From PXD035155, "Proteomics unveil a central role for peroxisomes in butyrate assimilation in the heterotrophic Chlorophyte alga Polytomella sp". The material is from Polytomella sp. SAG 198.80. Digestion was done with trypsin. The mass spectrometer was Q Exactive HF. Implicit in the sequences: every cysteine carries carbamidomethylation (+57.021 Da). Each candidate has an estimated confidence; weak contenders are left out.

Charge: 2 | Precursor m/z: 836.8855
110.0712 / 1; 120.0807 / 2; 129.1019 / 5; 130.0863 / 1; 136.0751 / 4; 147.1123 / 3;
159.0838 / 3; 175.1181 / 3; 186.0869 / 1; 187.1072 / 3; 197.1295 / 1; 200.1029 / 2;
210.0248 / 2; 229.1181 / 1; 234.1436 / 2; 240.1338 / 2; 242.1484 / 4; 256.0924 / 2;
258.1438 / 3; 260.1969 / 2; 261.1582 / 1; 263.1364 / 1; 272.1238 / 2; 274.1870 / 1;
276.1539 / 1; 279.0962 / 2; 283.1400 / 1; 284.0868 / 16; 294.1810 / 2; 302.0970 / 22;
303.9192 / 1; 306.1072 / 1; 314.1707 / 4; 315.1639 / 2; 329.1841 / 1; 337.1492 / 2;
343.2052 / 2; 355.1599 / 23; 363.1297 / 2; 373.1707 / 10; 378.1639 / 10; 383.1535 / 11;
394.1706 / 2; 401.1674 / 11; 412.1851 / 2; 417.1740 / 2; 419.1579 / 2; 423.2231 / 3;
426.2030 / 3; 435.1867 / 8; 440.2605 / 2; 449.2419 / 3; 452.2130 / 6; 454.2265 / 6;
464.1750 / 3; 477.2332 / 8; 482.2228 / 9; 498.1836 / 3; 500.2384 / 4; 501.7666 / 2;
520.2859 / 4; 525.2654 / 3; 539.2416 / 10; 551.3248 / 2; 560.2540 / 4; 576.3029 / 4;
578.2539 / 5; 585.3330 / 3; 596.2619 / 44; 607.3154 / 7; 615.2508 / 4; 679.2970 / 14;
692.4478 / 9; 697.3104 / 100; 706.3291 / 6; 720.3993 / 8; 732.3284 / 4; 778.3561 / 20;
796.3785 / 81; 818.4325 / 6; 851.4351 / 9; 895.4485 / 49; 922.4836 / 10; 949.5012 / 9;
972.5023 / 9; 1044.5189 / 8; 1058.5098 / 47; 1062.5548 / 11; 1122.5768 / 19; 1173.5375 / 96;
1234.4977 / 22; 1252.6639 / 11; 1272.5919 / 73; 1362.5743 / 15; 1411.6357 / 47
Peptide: EGDVVDYVVTGSW[+31.9898]SK
Match confidence: probable, 90%
PTMs: dioxidation on W13
Formula: C73H109N17O28
Calculated mass: 1671.7628 Da
Error: -3.8 ppm
Share of listed intensity explained: 66%
Bonds covered: 12 of 14
From protein: Phosphoserine aminotransferase (PPAR00522_LOCUS22059, A0A7S0VRF6)
Location: 124-138
Neutral mass: 1671.756 Da
Peaks accounted for: 697.3104 y6, 1173.5375 y10, 796.3785 y7, 1272.5919 y11, 895.4485 y8, 1058.5098 y9, 596.2619 y5, 302.0970 b3, 284.0868 b3-H2O, 679.2970 y6-H2O, 383.1535 b4-H2O, 401.1674 b4, 378.1639 int VDY, 539.2416 y4, 373.1707 a4, 482.2228 b5-H2O, 435.1867 y3-NH3, 477.2332 int VVDY, 452.2130 y3, 578.2539 y5-H2O, 129.1019 y1-H2O, 500.2384 b5, 615.2508 b6, 314.1707 int DVV, 136.0751 immonium Y, 464.1750 int TGSW[+31.9898], 258.1438 int VTG, 147.1123 y1, 363.1297 int GSW[+31.9898], 279.0962 int DY, 272.1238 int GDV, 234.1436 y2, 240.1338 int VTG-H2O, 130.0863 y1-NH3, 306.1072 int SW[+31.9898], 263.1364 int YV